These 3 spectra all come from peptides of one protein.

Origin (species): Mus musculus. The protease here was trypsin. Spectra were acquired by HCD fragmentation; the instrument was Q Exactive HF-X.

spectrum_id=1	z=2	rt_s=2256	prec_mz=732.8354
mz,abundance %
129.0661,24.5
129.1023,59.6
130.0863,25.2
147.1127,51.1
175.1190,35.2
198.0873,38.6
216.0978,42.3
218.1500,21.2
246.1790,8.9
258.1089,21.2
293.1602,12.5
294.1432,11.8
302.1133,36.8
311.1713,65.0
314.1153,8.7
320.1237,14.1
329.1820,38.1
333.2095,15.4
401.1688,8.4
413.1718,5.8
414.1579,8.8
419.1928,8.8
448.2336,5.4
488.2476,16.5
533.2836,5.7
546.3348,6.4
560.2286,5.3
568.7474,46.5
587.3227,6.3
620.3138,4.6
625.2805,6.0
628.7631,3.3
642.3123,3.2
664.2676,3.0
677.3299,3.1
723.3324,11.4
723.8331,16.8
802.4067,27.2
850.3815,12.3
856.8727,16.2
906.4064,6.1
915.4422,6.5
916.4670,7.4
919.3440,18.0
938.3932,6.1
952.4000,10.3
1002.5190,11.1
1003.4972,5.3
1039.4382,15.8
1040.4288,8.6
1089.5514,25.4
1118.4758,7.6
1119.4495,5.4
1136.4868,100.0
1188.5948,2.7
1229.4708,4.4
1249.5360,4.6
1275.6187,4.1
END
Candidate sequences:
- QSIPSNDCSSLDAK 99%
Identified fragments:
1136.4868 y11
311.1713 b3-H2O
129.1023 y1-H2O
147.1127 y1
568.7474 y11++
216.0978 b2
198.0873 b2-H2O
329.1820 b3
130.0863 y1-NH3
218.1500 y2
723.8331 precursor-H2O++
1039.4382 y10
723.3324 y7
952.4000 y9
414.1579 int. PSND
1118.4758 y11-H2O
1119.4495 y11-NH3
560.2286 y11-NH3++

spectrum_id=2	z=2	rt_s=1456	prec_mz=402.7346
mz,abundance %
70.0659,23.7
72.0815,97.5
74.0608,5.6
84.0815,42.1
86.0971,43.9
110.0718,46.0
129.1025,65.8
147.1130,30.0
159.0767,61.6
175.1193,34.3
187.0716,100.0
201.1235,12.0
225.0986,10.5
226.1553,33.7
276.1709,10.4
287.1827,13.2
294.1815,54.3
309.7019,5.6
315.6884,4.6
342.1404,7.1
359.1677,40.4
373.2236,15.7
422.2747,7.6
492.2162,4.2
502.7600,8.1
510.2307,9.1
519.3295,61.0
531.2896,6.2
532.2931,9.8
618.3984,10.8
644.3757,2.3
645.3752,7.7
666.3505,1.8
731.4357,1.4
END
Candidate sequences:
- GEVPKFK 99%
Identified fragments:
187.0716 b2
72.0815 imm V
129.1025 y1-H2O
159.0767 a2
519.3295 y4
294.1815 y2
84.0815 imm K-NH3
226.1553 int. PK
147.1130 y1
70.0659 imm P
373.2236 int. PKF
618.3984 y5
276.1709 y2-H2O
422.2747 y3
309.7019 y5++

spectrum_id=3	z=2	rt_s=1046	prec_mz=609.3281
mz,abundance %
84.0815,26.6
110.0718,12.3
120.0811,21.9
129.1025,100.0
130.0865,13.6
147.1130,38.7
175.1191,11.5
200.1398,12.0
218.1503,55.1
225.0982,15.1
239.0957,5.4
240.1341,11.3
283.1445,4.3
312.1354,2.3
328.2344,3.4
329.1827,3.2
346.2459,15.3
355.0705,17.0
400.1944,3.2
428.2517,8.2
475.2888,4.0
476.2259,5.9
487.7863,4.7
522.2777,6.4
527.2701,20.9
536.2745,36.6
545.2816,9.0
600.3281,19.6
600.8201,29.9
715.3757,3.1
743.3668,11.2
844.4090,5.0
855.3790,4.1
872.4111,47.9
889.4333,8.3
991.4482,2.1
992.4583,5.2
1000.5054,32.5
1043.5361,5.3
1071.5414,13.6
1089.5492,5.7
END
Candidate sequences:
- NERETLEKAK 99%
Identified fragments:
129.1025 y1-H2O
218.1503 y2
872.4111 b7
147.1130 y1
536.2745 b9++
1000.5054 b8
600.8201 precursor-NH3++
84.0815 imm K-NH3
527.2701 b9-H2O++
600.3281 precursor-H2O++
346.2459 y3
130.0865 y1-NH3
1071.5414 b9
200.1398 y2-H2O
743.3668 b6
487.7863 y8++
855.3790 b7-NH3
475.2888 y4
328.2344 y3-H2O
400.1944 b3
329.1827 int. EKA
715.3757 a6

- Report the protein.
  Targeting protein for Xklp2 (Tpx2, A2APB8).

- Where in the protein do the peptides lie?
  QSIPSNDCSSLDAK (93-106), NERETLEKAK (184-193), GEVPKFK (560-566).

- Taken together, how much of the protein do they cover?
  Sequence coverage is 4% (31 of 745 residues).